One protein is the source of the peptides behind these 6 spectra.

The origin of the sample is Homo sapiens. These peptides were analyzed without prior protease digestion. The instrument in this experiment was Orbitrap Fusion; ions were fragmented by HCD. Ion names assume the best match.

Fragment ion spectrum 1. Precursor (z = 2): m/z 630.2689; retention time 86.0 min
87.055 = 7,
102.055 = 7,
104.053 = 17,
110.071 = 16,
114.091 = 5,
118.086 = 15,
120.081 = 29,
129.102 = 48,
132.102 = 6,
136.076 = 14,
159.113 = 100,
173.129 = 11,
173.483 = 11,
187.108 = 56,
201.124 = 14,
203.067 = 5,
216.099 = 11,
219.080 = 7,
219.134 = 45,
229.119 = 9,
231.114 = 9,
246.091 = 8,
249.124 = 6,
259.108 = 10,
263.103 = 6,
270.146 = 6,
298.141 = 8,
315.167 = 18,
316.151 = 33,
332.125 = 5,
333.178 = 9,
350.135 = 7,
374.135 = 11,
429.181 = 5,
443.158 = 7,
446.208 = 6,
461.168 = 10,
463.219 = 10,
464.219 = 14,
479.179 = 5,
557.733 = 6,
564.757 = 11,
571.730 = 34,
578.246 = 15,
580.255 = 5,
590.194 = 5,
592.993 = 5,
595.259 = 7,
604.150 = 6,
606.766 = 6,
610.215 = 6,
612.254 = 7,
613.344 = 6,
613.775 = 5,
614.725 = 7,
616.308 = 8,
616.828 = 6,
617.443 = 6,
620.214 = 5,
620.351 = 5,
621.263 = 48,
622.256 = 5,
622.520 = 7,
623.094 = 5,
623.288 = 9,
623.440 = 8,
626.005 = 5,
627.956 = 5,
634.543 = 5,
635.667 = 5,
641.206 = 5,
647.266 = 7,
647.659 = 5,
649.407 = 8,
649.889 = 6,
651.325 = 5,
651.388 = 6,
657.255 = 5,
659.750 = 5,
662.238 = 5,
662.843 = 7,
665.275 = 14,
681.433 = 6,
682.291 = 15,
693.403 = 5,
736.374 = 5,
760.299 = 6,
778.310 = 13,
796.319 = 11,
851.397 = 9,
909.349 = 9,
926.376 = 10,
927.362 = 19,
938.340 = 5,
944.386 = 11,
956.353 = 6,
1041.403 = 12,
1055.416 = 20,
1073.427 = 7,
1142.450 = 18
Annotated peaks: 118.086 = y1 +V, 219.134 = y2 +T, 333.178 = y3 +N, 464.219 = y4 +M, 595.259 = y5 +M, 682.291 = y6 +S, 944.386 = y8 +FD, 1073.427 = y9 +E, 187.108 = b2 +SV, 316.151 = b3 +E, 463.219 = b4 +F, 578.246 = b5 +D, 665.275 = b6 +S, 796.319 = b7 +M, 927.362 = b8 +M, 1041.403 = b9 +N, 1142.450 = b10 +T, 201.124 = y2-H2O, 315.167 = y3-H2O, 446.208 = y4-H2O, 926.376 = y8-H2O, 1055.416 = y9-H2O, 298.141 = b3-H2O, 647.266 = b6-H2O, 778.310 = b7-H2O, 909.349 = b8-H2O, 159.113 = a2, 621.263 = prec-H2O^2, 203.067 = DS internal, 216.099 = NT internal, 219.080 = SM internal, 229.119 = VE internal, 246.091 = MN internal, 263.103 = FD internal, 332.125 = FDS-H2O internal, 350.135 = FDS internal, 479.179 = EFDS internal, 87.055 = imm N, 102.055 = imm E, 104.053 = imm M, 120.081 = imm F
Ranking: {"SVEFDSMMNTV": 0.99}

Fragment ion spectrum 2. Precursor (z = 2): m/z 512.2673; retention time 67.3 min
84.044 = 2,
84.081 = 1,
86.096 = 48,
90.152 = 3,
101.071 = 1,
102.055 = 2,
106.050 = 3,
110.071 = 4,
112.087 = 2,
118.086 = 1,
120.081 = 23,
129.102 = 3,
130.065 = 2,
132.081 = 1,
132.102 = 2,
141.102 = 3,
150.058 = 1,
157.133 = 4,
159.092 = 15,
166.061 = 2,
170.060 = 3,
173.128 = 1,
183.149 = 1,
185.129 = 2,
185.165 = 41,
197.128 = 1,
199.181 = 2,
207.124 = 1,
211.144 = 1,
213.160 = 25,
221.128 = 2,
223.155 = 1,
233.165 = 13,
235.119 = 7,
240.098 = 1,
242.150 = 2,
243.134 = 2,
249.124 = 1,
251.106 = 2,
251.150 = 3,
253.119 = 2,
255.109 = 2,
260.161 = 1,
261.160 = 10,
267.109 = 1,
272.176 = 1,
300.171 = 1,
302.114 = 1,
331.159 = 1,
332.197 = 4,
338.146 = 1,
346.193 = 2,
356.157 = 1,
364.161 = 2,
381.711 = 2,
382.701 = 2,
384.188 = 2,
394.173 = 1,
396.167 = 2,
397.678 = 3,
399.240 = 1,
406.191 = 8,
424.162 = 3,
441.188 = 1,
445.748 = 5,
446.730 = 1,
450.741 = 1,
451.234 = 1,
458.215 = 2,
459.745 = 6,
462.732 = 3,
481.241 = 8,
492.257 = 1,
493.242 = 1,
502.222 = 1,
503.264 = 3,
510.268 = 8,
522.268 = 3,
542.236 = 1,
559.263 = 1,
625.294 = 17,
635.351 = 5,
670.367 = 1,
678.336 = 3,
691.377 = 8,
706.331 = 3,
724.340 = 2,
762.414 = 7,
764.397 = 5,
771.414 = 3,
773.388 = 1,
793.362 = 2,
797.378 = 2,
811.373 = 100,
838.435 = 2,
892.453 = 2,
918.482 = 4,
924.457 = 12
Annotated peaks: 106.050 = y1 +S, 253.119 = y2 +F, 510.268 = y4 +RT, 625.294 = y5 +D, 811.373 = y6 +W, 406.191 = y6^2, 924.457 = y7 +L, 462.732 = y7^2, 213.160 = b2 +VL, 399.240 = b3 +W, 670.367 = b5 +DR, 771.414 = b6 +T, 918.482 = b7 +F, 459.745 = b7^2, 492.257 = y4-H2O, 493.242 = y4-NH3, 793.362 = y6-H2O, 397.678 = y6-NH3^2, 450.741 = b7-H2O^2, 451.234 = b7-NH3^2, 185.165 = a2, 503.264 = prec-H2O^2, 221.128 = TF-CO internal, 249.124 = TF internal, 272.176 = LW-CO internal, 300.171 = LW internal, 302.114 = WD internal, 458.215 = WDR internal, 559.263 = WDRT internal, 86.096 = imm L/I, 112.087 = imm R-NH3, 120.081 = imm F, 159.092 = imm W
Ranking: {"VLWDRTFS": 0.99}

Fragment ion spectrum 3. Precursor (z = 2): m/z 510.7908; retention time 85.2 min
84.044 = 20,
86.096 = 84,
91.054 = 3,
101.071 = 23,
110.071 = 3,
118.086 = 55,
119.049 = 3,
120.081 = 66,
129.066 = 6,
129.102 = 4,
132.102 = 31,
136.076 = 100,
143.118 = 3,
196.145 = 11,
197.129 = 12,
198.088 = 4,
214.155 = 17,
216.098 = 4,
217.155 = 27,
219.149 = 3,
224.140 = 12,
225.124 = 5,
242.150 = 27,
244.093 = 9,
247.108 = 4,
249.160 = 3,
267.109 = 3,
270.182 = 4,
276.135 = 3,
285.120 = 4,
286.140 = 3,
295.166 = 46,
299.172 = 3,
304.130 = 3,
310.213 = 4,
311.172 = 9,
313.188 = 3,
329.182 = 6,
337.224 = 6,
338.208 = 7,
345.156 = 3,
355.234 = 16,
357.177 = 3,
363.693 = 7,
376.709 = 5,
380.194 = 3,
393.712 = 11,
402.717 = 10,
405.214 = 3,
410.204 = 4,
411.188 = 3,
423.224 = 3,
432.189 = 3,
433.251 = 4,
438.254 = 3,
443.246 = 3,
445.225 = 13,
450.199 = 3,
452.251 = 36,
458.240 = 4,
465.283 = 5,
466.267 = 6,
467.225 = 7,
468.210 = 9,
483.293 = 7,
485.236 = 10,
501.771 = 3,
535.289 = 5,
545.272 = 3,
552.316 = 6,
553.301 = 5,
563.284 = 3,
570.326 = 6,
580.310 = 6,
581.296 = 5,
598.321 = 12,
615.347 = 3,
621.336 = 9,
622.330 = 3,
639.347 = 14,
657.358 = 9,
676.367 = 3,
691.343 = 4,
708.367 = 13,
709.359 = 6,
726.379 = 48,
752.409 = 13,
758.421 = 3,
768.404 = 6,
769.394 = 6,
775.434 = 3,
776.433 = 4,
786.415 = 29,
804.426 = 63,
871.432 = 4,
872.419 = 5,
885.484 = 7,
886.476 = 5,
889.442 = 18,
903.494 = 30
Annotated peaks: 118.086 = y1 +V, 217.155 = y2 +V, 242.150 = b2 +QL, 355.234 = b3 +I, 483.293 = b4 +Q, 570.326 = b5 +S, 657.358 = b6 +S, 804.426 = b7 +F, 903.494 = b8 +V, 224.140 = b2-H2O, 225.124 = b2-NH3, 337.224 = b3-H2O, 338.208 = b3-NH3, 465.283 = b4-H2O, 466.267 = b4-NH3, 552.316 = b5-H2O, 553.301 = b5-NH3, 639.347 = b6-H2O, 786.415 = b7-H2O, 885.484 = b8-H2O, 886.476 = b8-NH3, 101.071 = a1, 214.155 = a2, 776.433 = a7, 198.088 = QS-H2O internal, 216.098 = QS internal, 311.172 = IQS-H2O internal, 329.182 = IQS internal, 450.199 = QSSF internal, 84.044 = imm Q-NH3, 86.096 = imm L/I, 120.081 = imm F
Ranking: {"QLIQSSFVV": 0.99}
Likely also present: QLADGLQYI (2+, m/z 510.77): 132.102 = y1, 295.166 = y2, 313.188 = b3, 423.224 = y3, 485.236 = b5, 598.321 = b6, 726.379 = b7, 889.442 = b8

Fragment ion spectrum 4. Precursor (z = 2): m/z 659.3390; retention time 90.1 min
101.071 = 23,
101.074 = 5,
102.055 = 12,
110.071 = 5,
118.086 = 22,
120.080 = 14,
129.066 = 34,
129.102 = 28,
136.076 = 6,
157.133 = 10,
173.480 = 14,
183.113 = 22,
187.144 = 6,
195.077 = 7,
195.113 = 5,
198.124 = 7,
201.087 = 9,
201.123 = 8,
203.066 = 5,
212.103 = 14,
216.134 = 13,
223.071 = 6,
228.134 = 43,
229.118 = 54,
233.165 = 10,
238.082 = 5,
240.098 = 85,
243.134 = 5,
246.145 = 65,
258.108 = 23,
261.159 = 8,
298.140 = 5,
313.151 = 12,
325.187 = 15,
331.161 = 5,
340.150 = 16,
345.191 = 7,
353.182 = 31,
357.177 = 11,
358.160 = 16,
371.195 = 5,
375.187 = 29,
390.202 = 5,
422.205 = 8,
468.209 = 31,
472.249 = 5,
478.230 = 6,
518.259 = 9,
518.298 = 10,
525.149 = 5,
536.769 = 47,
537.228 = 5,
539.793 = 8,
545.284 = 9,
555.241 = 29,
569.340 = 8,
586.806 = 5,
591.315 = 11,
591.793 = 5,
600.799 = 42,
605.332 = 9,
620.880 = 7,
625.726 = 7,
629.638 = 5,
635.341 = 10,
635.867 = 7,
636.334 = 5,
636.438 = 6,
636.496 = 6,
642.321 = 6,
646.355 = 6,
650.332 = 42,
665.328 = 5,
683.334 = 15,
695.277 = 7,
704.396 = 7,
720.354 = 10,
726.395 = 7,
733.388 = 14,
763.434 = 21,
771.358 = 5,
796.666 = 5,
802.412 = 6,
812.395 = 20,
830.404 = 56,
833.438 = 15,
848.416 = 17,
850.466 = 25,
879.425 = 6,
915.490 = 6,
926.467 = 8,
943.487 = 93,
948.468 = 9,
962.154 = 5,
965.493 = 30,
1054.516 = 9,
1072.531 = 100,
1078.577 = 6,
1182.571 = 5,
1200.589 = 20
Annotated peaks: 118.086 = y1 +V, 246.145 = y2 +Q, 375.187 = y3 +E, 635.341 = y5 +FL, 763.434 = y6 +K, 850.466 = y7 +S, 965.493 = y8 +D, 1078.577 = y9 +L, 539.793 = y9^2, 240.098 = b2 +(-17.03)-QQ, 353.182 = b3 +L, 468.209 = b4 +D, 555.241 = b5 +S, 683.334 = b6 +K, 830.404 = b7 +F, 943.487 = b8 +L, 472.249 = b8^2, 1072.531 = b9 +E, 536.769 = b9^2, 1200.589 = b10 +Q, 600.799 = b10^2, 228.134 = y2-H2O, 229.118 = y2-NH3, 357.177 = y3-H2O, 358.160 = y3-NH3, 833.438 = y7-NH3, 948.468 = y8-NH3, 223.071 = b2-NH3, 537.228 = b5-H2O, 665.328 = b6-H2O, 812.395 = b7-H2O, 926.467 = b8-NH3, 1054.516 = b9-H2O, 1182.571 = b10-H2O, 591.793 = b10-H2O^2, 212.103 = a2, 325.187 = a3, 802.412 = a7, 915.490 = a8, 650.332 = prec-H2O^2, 198.124 = SK-H2O internal, 203.066 = DS internal, 216.134 = SK internal, 233.165 = FL-CO internal, 243.134 = LE internal, 258.108 = EQ internal, 261.159 = FL internal, 313.151 = DSK-H2O internal, 331.161 = DSK internal, 371.195 = LEQ internal, 390.202 = FLE internal, 478.230 = DSKF internal, 518.259 = FLEQ internal, 518.298 = KFLE internal, 101.071 = imm Q, 102.055 = imm E, 120.080 = imm F
Ranking: {"(-17.03)-QQLDSKFLEQV": 0.99}

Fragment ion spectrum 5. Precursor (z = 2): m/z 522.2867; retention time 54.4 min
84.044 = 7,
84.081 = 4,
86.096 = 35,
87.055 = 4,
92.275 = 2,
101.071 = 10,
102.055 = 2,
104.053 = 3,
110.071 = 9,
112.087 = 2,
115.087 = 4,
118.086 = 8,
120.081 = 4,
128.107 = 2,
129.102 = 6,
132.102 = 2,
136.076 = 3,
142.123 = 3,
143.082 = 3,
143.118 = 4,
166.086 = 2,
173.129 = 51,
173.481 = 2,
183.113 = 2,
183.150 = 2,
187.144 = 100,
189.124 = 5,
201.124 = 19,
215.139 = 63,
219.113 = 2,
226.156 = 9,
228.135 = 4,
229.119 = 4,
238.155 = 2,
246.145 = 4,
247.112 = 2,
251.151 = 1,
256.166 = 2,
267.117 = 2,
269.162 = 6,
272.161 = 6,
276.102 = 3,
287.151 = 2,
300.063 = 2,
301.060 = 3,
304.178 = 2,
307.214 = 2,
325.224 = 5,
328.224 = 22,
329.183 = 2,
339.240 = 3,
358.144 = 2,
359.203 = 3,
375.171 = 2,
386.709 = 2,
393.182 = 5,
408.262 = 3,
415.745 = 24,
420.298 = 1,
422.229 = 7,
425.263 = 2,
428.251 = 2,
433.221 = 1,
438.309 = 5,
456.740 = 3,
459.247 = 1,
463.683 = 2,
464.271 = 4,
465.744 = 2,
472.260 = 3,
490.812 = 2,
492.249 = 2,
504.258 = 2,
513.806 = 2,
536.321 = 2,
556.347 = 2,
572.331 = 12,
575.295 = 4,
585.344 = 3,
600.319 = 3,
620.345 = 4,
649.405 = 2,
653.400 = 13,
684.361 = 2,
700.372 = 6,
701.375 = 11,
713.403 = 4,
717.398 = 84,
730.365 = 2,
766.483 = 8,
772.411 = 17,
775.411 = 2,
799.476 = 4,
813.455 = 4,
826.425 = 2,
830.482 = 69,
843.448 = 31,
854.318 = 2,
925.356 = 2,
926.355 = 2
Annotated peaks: 132.102 = y1 +L, 269.162 = y2 +H, 425.263 = y3 +R, 572.331 = y4 +F, 701.375 = y5 +E, 772.411 = y6 +A, 386.709 = y6^2, 843.448 = y7 +A, 422.229 = y7^2, 201.124 = b2 +SL, 272.161 = b3 +A, 775.411 = b7, 456.740 = b8^2 +H, 251.151 = y2-H2O, 826.425 = y7-NH3, 183.113 = b2-H2O, 173.129 = a2, 256.166 = LAA internal, 433.221 = EFR internal, 504.258 = AEFR internal, 84.044 = imm E-H2O, 86.096 = imm L/I, 102.055 = imm E, 110.071 = imm H, 112.087 = imm R-NH3, 120.081 = imm F
Ranking: {"SLAAEFRHL": 0.99}
Likely also present: TILPKVM(+15.99)QV (2+, m/z 522.81): 118.086 = y1, 215.139 = b2, 246.145 = y2, 328.224 = b3, 393.182 = y3, 492.249 = y4, 620.345 = y5, 717.398 = y6, 799.476 = b7, 830.482 = y7

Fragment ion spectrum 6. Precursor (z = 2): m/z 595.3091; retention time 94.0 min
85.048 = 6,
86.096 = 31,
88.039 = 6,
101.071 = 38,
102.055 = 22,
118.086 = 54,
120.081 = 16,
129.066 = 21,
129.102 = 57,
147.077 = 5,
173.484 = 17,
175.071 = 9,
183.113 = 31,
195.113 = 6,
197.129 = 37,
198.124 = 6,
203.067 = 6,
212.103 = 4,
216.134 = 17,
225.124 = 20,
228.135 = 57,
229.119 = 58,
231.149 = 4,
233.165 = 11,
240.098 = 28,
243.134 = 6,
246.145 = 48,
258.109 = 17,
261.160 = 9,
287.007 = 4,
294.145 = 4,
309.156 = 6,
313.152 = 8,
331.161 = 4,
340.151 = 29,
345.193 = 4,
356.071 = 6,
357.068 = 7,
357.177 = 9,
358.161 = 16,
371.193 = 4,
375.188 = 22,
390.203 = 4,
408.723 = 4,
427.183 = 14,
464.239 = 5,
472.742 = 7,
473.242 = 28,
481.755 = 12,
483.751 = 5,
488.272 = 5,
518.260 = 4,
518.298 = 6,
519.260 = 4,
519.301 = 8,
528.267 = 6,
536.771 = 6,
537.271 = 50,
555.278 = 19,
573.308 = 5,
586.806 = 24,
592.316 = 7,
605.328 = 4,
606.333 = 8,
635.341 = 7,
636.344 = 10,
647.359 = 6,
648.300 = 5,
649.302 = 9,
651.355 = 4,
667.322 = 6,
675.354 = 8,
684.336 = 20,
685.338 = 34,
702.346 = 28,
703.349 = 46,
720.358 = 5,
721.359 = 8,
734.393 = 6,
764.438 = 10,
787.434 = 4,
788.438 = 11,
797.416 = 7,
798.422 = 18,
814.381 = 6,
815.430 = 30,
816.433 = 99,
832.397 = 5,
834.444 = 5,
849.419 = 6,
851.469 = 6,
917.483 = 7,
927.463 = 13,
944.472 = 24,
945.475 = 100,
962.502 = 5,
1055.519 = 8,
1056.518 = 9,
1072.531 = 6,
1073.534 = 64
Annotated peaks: 118.086 = y1 +V, 246.145 = y2 +Q, 375.188 = y3 +E, 488.272 = y4 +L, 635.341 = y5 +F, 225.124 = b2 +(-17.03)-QL, 340.151 = b3 +D, 427.183 = b4 +S, 555.278 = b5 +K, 702.346 = b6 +F, 815.430 = b7 +L, 944.472 = b8 +E, 472.742 = b8^2, 1072.531 = b9 +Q, 536.771 = b9^2, 228.135 = y2-H2O, 229.119 = y2-NH3, 357.177 = y3-H2O, 358.161 = y3-NH3, 537.271 = b5-H2O, 684.336 = b6-H2O, 797.416 = b7-H2O, 197.129 = a2, 787.434 = a7, 313.152 = DSK-H2O internal, 331.161 = DSK internal, 371.193 = LEQ internal, 390.203 = FLE internal, 518.260 = FLEQ internal, 518.298 = KFLE internal, 86.096 = imm L/I, 88.039 = imm D, 101.071 = imm Q, 102.055 = imm E, 120.081 = imm F
Ranking: {"(-17.03)-QLDSKFLEQV": 0.99}

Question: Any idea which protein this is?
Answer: Signal transducer and activator of transcription 1-alpha/beta (STAT1, P42224).

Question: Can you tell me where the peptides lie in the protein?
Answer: QQLDSKFLEQV (8-18), QLDSKFLEQV (9-18), VLWDRTFS (300-307), QLIQSSFVV (311-319), SLAAEFRHL (399-407), SVEFDSMMNTV (740-750).

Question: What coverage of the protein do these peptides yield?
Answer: 48 of 750 amino acid residues (6%).